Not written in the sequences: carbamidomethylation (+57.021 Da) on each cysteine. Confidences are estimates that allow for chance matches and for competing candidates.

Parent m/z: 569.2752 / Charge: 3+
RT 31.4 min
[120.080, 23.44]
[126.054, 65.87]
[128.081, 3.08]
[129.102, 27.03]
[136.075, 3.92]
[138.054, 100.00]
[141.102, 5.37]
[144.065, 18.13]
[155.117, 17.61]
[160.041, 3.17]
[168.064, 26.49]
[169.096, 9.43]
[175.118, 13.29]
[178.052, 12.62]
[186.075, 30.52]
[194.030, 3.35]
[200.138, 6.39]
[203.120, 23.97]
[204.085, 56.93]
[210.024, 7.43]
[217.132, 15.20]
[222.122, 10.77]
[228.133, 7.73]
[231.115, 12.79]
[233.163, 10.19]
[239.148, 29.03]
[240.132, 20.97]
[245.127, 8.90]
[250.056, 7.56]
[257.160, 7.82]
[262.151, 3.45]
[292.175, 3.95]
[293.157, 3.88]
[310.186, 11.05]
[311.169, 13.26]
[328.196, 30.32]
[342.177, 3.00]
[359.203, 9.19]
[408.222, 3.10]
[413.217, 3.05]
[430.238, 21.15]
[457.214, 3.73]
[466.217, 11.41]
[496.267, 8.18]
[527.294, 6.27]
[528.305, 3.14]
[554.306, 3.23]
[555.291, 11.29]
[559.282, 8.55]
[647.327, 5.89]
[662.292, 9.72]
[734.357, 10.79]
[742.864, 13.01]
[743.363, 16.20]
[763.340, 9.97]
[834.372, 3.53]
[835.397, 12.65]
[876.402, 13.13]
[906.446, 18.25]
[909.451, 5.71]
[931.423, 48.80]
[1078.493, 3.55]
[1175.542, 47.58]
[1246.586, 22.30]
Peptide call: unassigned

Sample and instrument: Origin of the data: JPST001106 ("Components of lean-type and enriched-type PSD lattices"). Experimental condition: organism: Rattus norvegicus. Cleavage enzyme: trypsin. Setup: Q Exactive, HCD.